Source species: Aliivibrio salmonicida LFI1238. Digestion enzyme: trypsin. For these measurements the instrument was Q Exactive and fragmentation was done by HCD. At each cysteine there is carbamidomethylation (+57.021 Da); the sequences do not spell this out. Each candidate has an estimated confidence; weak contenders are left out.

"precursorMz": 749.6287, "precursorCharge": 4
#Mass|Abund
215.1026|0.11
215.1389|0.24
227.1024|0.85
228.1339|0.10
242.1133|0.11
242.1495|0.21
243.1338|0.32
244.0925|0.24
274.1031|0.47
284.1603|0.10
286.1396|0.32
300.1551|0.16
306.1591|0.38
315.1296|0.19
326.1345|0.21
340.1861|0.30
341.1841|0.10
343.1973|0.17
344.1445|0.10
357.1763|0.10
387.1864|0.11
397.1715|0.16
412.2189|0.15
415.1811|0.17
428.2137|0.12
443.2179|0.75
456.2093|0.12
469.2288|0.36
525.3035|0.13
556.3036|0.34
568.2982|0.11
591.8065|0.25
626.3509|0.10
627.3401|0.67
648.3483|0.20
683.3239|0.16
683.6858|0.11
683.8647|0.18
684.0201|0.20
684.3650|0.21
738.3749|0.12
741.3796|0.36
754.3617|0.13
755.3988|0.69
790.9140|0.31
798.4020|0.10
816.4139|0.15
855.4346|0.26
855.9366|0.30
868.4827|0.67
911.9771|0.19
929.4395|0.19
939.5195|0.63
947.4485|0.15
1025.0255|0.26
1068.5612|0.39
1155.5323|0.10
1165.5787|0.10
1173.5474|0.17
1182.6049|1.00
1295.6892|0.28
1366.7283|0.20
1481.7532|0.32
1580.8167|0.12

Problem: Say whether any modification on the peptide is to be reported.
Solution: None to report.

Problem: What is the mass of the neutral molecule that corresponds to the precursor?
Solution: Evaluating 4 × (m/z − 1.00728) gives 2994.486 Da.

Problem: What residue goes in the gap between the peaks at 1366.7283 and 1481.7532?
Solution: Gap: 115.0249 | Match: aspartate (D) | Residue mass: 115.0269

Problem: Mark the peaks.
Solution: 306.1591 is y2, 443.2179 is y3, 556.3036 is y4, 627.3401 is y5, 755.3988 is y6, 868.4827 is y7, 939.5195 is y8, 1068.5612 is y9, 1182.6049 is y10, 591.8065 is y10²⁺, 1295.6892 is y11, 648.3483 is y11²⁺, 1366.7283 is y12, 683.8647 is y12²⁺, 1481.7532 is y13, 741.3796 is y13²⁺, 1580.8167 is y14, 790.9140 is y14²⁺, 855.4346 is y15²⁺, 911.9771 is y16²⁺, 1025.0255 is y18²⁺, 683.6858 is y18³⁺, 242.1495 is b3, 343.1973 is b4, 816.4139 is b9, 947.4485 is b10, 1173.5474 is b12, 738.3749 is y6-NH3, 1165.5787 is y10-NH3, 412.2189 is b5-H2O, 525.3035 is b6-H2O, 626.3509 is b7-H2O, 798.4020 is b9-H2O, 929.4395 is b10-H2O, 1155.5323 is b12-H2O, 215.1026 is internal VD, 215.1389 is internal LT, 227.1024 is internal PE, 228.1339 is internal IN, 243.1338 is internal EI, 244.0925 is internal NE, 274.1031 is internal TGD, 286.1396 is internal VDA, 300.1551 is internal DAI, 315.1296 is internal NEA, 326.1345 is internal EVD-H2O, 340.1861 is internal PEI, 344.1445 is internal EVD, 357.1763 is internal INE, 387.1864 is internal LTGD, 415.1811 is internal EVDA, 428.2137 is internal AINE, 469.2288 is internal PEIE, 568.2982 is internal PEIEV, 683.3239 is internal PEIEVD, 684.0201 is y18³⁺ isotope, 684.3650 is y12²⁺ isotope, 855.9366 is y15²⁺ isotope

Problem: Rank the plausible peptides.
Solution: GIATSLTGDMPEIEVDAINEALQALHMR 0.99

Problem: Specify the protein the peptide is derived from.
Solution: Peptidyl-prolyl cis-trans isomerase (fklB, B6ELM8), residues 41 to 68.

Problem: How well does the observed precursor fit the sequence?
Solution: Referenced to the computed m/z of 749.6270, the error is +2.2 ppm.

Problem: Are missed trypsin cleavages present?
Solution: It has none.

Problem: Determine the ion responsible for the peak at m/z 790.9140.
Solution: At m/z 790.9140 the ion is y14²⁺, which denotes the last 14 residues (VDAINEALQALHMR), charge 2+.